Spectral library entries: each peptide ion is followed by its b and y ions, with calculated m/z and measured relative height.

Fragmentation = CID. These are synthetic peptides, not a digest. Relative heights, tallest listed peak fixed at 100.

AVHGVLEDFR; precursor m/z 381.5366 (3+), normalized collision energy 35
MZ 175.1190 INT 15 <y1>,
MZ 219.1108 INT 15 <y3++>,
MZ 232.6344 INT 2 <b5++>,
MZ 283.6321 INT 11 <y4++>,
MZ 289.1765 INT 48 <b6++>,
MZ 308.1717 INT 3 <b3>,
MZ 322.1874 INT 38 <y2>,
MZ 340.1741 INT 65 <y5++>,
MZ 353.6978 INT 71 <b7++>,
MZ 365.1932 INT 3 <b4>,
MZ 411.2112 INT 25 <b8++>,
MZ 437.2143 INT 100 <y3>,
MZ 464.2616 INT 32 <b5>,
MZ 486.7485 INT 5 <y8++>,
MZ 536.2827 INT 2 <y9++>,
MZ 566.2569 INT 74 <y4>,
MZ 577.3456 INT 35 <b6>,
MZ 679.3409 INT 3 <y5>,
MZ 706.3882 INT 5 <b7>

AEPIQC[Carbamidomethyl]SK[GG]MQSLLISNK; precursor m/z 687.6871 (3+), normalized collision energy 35
MZ 348.1878 INT 5 <y3>,
MZ 451.7689 INT 5 <y8++>,
MZ 461.2718 INT 8 <y4>,
MZ 517.2892 INT 3 <y9++>,
MZ 539.2824 INT 5 <b5>,
MZ 574.3559 INT 10 <y5>,
MZ 580.2654 INT 3 <b9++>,
MZ 638.3581 INT 3 <y10++>,
MZ 644.2947 INT 10 <b10++>,
MZ 744.3527 INT 5 <b12++>,
MZ 774.4720 INT 8 <y7>,
MZ 825.9188 INT 5 <y13++>,
MZ 857.4368 INT 5 <b14++>,
MZ 882.4608 INT 3 <y14++>,
MZ 902.5306 INT 5 <y8>,
MZ 930.9871 INT 100 <y15++>

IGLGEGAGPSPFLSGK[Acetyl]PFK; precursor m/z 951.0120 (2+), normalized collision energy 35
MZ 294.1812 INT 2 <y2>,
MZ 341.2183 INT 2 <b4>,
MZ 391.2340 INT 27 <y3>,
MZ 470.2609 INT 5 <b5>,
MZ 527.2824 INT 3 <b6>,
MZ 531.8027 INT 3 <y9++>,
MZ 561.3395 INT 4 <y4>,
MZ 575.3188 INT 3 <y10++>,
MZ 598.3195 INT 7 <b7>,
MZ 618.3610 INT 13 <y5>,
MZ 623.8452 INT 2 <y11++>,
MZ 652.3559 INT 3 <y12++>,
MZ 655.3409 INT 8 <b8>,
MZ 705.3930 INT 23 <y6>,
MZ 716.3852 INT 6 <y14++>,
MZ 755.8986 INT 3 <b16++>,
MZ 780.9065 INT 6 <y15++>,
MZ 804.4250 INT 9 <b17++>,
MZ 809.4172 INT 14 <y16++>,
MZ 818.4771 INT 17 <y7>,
MZ 839.4258 INT 7 <b10>,
MZ 865.9592 INT 16 <y17++>,
MZ 877.9592 INT 11 <b18++>,
MZ 894.4700 INT 15 <y18++>,
MZ 936.4785 INT 7 <b11>,
MZ 965.5455 INT 3 <y8>,
MZ 1062.5983 INT 41 <y9>,
MZ 1083.5470 INT 6 <b12>,
MZ 1149.6302 INT 5 <y10>,
MZ 1196.6310 INT 12 <b13>,
MZ 1246.6830 INT 76 <y11>,
MZ 1283.6631 INT 9 <b14>,
MZ 1303.7045 INT 100 <y12>,
MZ 1340.6844 INT 3 <b15>,
MZ 1374.7416 INT 19 <y13>,
MZ 1431.7631 INT 40 <y14>,
MZ 1510.7900 INT 38 <b16>,
MZ 1560.8057 INT 5 <y15>,
MZ 1754.9113 INT 5 <b18>

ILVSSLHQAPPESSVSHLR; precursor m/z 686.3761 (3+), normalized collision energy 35
MZ 227.1754 INT 8 <b2>,
MZ 288.2030 INT 3 <y2>,
MZ 306.1848 INT 2 <y5++>,
MZ 326.2438 INT 2 <b3>,
MZ 349.7008 INT 1 <y6++>,
MZ 375.7291 INT 2 <b7++>,
MZ 393.2169 INT 5 <y7++>,
MZ 413.2758 INT 1 <b4>,
MZ 425.2619 INT 3 <y3>,
MZ 439.7584 INT 3 <b8++>,
MZ 457.7382 INT 3 <y8++>,
MZ 475.2769 INT 3 <b9++>,
MZ 500.3079 INT 5 <b5>,
MZ 506.2645 INT 8 <y9++>,
MZ 512.2939 INT 14 <y4>,
MZ 523.8033 INT 9 <b10++>,
MZ 554.7909 INT 100 <y10++>,
MZ 572.3297 INT 7 <b11++>,
MZ 590.3094 INT 4 <y11++>,
MZ 611.3624 INT 45 <y5>,
MZ 613.3920 INT 5 <b6>,
MZ 636.8510 INT 4 <b12++>,
MZ 654.3387 INT 33 <y12++>,
MZ 680.3670 INT 20 <b13++>,
MZ 698.3944 INT 6 <y6>,
MZ 722.8682 INT 12 <y13++>,
MZ 723.8830 INT 14 <b14++>,
MZ 750.4509 INT 6 <b7>,
MZ 773.4172 INT 3 <b15++>,
MZ 779.4102 INT 7 <y14++>,
MZ 785.4265 INT 11 <y7>,
MZ 816.9332 INT 4 <b16++>,
MZ 822.9263 INT 11 <y15++>,
MZ 866.4423 INT 37 <y16++>,
MZ 878.5094 INT 4 <b8>,
MZ 885.4626 INT 4 <b17++>,
MZ 914.4690 INT 7 <y8>,
MZ 915.9765 INT 53 <y17++>,
MZ 942.0047 INT 9 <b18++>,
MZ 949.5466 INT 48 <b9>,
MZ 972.5185 INT 9 <y18++>,
MZ 1011.5218 INT 13 <y9>,
MZ 1046.5994 INT 3 <b10>,
MZ 1108.5746 INT 10 <y10>,
MZ 1143.6521 INT 1 <b11>,
MZ 1179.6117 INT 2 <y11>,
MZ 1272.6947 INT 1 <b12>

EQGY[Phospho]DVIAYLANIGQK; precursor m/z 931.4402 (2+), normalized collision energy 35
MZ 315.1299 INT 1 <b3>,
MZ 332.1928 INT 8 <y3>,
MZ 445.2769 INT 6 <y4>,
MZ 453.7558 INT 2 <y8++>,
MZ 489.2744 INT 1 <y9++>,
MZ 545.8164 INT 1 <y10++>,
MZ 558.1595 INT 3 <b4>,
MZ 559.3198 INT 23 <y5>,
MZ 630.3569 INT 45 <y6>,
MZ 652.8641 INT 1 <y12++>,
MZ 673.1865 INT 2 <b5>,
MZ 743.4410 INT 73 <y7>,
MZ 772.2549 INT 8 <b6>,
MZ 774.3789 INT 2 <y13++>,
MZ 802.8896 INT 6 <y14++>,
MZ 866.9189 INT 33 <y15++>,
MZ 885.3390 INT 22 <b7>,
MZ 906.5043 INT 69 <y8>,
MZ 956.3761 INT 13 <b8>,
MZ 977.5414 INT 100 <y9>,
MZ 1090.6255 INT 39 <y10>,
MZ 1119.4395 INT 26 <b9>,
MZ 1189.6940 INT 9 <y11>,
MZ 1232.5234 INT 19 <b10>,
MZ 1303.5607 INT 11 <b11>,
MZ 1304.7208 INT 12 <y12>,
MZ 1417.6035 INT 3 <b12>,
MZ 1530.6876 INT 8 <b13>,
MZ 1547.7505 INT 1 <y13>,
MZ 1587.7091 INT 2 <b14>,
MZ 1604.7720 INT 4 <y14>,
MZ 1715.7677 INT 3 <b15>

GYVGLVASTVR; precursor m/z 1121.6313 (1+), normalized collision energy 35
MZ 375.2350 INT 14 <y3>,
MZ 462.2671 INT 57 <y4>,
MZ 490.2660 INT 50 <b5>,
MZ 533.3042 INT 43 <y5>,
MZ 589.3344 INT 73 <b6>,
MZ 632.3726 INT 34 <y6>,
MZ 660.3715 INT 100 <b7>,
MZ 745.4567 INT 23 <y7>,
MZ 747.4036 INT 20 <b8>,
MZ 802.4781 INT 28 <y8>,
MZ 848.4512 INT 6 <b9>,
MZ 901.5466 INT 33 <y9>,
MZ 947.5197 INT 13 <b10>,
MZ 1064.6099 INT 23 <y10>

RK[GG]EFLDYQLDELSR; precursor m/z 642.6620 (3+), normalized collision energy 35
MZ 262.1510 INT 11 <y2>,
MZ 338.1823 INT 1 <b4++>,
MZ 366.6980 INT 3 <y6++>,
MZ 375.2350 INT 10 <y3>,
MZ 394.7243 INT 9 <b5++>,
MZ 399.2463 INT 1 <b2>,
MZ 430.7273 INT 8 <y7++>,
MZ 452.2378 INT 13 <b6++>,
MZ 504.2776 INT 21 <y4>,
MZ 512.2589 INT 20 <y8++>,
MZ 528.2889 INT 4 <b3>,
MZ 533.7695 INT 39 <b7++>,
MZ 569.7724 INT 3 <y9++>,
MZ 597.7988 INT 100 <b8++>,
MZ 619.3046 INT 91 <y5>,
MZ 626.3144 INT 3 <y10++>,
MZ 654.3408 INT 54 <b9++>,
MZ 675.3573 INT 5 <b4>,
MZ 711.8542 INT 24 <b10++>,
MZ 732.3887 INT 83 <y6>,
MZ 776.3755 INT 21 <b11++>,
MZ 788.4413 INT 15 <b5>,
MZ 832.9175 INT 19 <b12++>,
MZ 860.4472 INT 25 <y7>,
MZ 876.4336 INT 17 <b13++>,
MZ 885.4388 INT 3 <y13++>,
MZ 903.4683 INT 23 <b6>,
MZ 1023.5106 INT 7 <y8>,
MZ 1066.5316 INT 9 <b7>,
MZ 1138.5375 INT 5 <y9>,
MZ 1194.5902 INT 2 <b8>

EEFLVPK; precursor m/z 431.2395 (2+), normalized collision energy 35
MZ 147.1128 INT 1 <y1>,
MZ 244.1656 INT 76 <y2>,
MZ 259.0925 INT 1 <b2>,
MZ 302.1969 INT 3 <y5++>,
MZ 343.2340 INT 100 <y3>,
MZ 456.3181 INT 5 <y4>,
MZ 603.3865 INT 8 <y5>,
MZ 618.3134 INT 2 <b5>

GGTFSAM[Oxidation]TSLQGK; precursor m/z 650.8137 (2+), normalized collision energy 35
MZ 204.1343 INT 14 <y2>,
MZ 216.0979 INT 2 <b3>,
MZ 317.1819 INT 10 <y6++>,
MZ 332.1928 INT 13 <y3>,
MZ 363.1663 INT 7 <b4>,
MZ 426.2182 INT 2 <y8++>,
MZ 445.2769 INT 15 <y4>,
MZ 450.1983 INT 10 <b5>,
MZ 469.7342 INT 3 <y9++>,
MZ 521.2354 INT 13 <b6>,
MZ 532.3090 INT 20 <y5>,
MZ 543.2684 INT 44 <y10++>,
MZ 593.7922 INT 23 <y11++>,
MZ 622.3030 INT 22 <y12++>,
MZ 633.3566 INT 100 <y6>,
MZ 668.2708 INT 6 <b7>,
MZ 769.3185 INT 5 <b8>,
MZ 780.3920 INT 27 <y7>,
MZ 851.4291 INT 35 <y8>,
MZ 856.3505 INT 4 <b9>,
MZ 938.4612 INT 54 <y9>,
MZ 969.4346 INT 11 <b10>,
MZ 1085.5295 INT 8 <y10>,
MZ 1097.4932 INT 29 <b11>,
MZ 1154.5146 INT 5 <b12>